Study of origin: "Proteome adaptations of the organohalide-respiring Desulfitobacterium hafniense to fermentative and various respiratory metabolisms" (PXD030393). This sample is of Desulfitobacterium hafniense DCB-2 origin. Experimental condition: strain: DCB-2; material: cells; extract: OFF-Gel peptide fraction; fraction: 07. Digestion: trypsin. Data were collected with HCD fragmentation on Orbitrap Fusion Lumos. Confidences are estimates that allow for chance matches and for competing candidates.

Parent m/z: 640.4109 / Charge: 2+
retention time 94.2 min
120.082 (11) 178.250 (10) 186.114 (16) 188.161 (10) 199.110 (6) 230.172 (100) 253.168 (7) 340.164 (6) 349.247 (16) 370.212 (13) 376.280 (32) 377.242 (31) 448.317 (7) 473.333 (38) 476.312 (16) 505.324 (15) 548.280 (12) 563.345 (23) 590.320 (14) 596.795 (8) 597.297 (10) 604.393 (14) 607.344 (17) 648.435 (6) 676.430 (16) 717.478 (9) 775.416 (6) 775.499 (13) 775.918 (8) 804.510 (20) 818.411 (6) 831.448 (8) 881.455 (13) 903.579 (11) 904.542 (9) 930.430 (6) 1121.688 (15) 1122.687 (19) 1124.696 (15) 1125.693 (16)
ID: [+229.1629]-FVSLVEK[+229.1629] (very strong)
Share of listed intensity explained: 55%; Bond coverage: 6 of 6; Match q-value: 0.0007; From protein: Peptidyl-prolyl cis-trans isomerase (Dhaf_2997, B8FYU7); Residues: 39-45; Neutral mass: 1278.807 Da; Residues whose order the peaks leave open: none
Labelled peaks:
120.082 (11)(immonium F) 178.250 (10)(n/a) 186.114 (16)(n/a) 188.161 (10)(n/a) 199.110 (6)(n/a) 230.172 (100)(whole tag) 253.168 (7)(n/a) 340.164 (6)(n/a) 349.247 (16)(a1) 370.212 (13)(n/a) 376.280 (32)(y1) 377.242 (31)(b1) 448.317 (7)(a2) 473.333 (38)(n/a) 476.312 (16)(b2) 505.324 (15)(y2) 548.280 (12)(n/a) 563.345 (23)(b3) 590.320 (14)(n/a) 596.795 (8)(n/a) 597.297 (10)(n/a) 604.393 (14)(y3) 607.344 (17)(n/a) 648.435 (6)(a4) 676.430 (16)(b4) 717.478 (9)(y4) 775.416 (6)(n/a) 775.499 (13)(b5) 775.918 (8)(n/a) 804.510 (20)(y5) 818.411 (6)(n/a) 831.448 (8)(n/a) 881.455 (13)(n/a) 903.579 (11)(y6) 904.542 (9)(b6) 930.430 (6)(n/a) 1121.688 (15)(n/a) 1122.687 (19)(n/a) 1124.696 (15)(n/a) 1125.693 (16)(n/a)